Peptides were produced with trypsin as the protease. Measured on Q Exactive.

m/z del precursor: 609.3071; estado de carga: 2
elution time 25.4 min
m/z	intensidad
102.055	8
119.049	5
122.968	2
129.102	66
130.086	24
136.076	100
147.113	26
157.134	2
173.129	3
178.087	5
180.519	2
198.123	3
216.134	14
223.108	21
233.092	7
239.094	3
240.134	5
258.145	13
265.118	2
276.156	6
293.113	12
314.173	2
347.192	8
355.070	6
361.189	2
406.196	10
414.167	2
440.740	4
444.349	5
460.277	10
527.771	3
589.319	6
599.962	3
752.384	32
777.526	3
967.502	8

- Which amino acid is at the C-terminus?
  Residue: lysine (K).

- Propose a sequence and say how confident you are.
  YSSKYELAEK
Match probability: 99%

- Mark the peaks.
  136.076 [imm Y] | 129.102 [y1-H2O] | 752.384 [y6] | 147.113 [y1] | 130.086 [y1-NH3] | 223.108 [a2] | 216.134 [int SK] | 258.145 [y2-H2O] | 293.113 [int YE] | 406.196 [int YEL] | 460.277 [y4] | 347.192 [y3] | 967.502 [y8] | 102.055 [imm E] | 233.092 [b2-H2O] | 589.319 [y5] | 276.156 [y2] | 440.740 [y7 2+] | 198.123 [int SK-H2O] | 527.771 [y9 2+] | 314.173 [int ELA] | 265.118 [int YE-CO]

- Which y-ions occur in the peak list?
  y1, y2, y3, y4, y5, y6, y7, y8 and y9.

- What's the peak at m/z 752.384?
  Peak at m/z 752.384, assigned y6: the last 6 residues (YELAEK), charge 1+.

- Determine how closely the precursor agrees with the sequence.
  That is an error of +1.7 ppm, since the calculated m/z is 609.3061.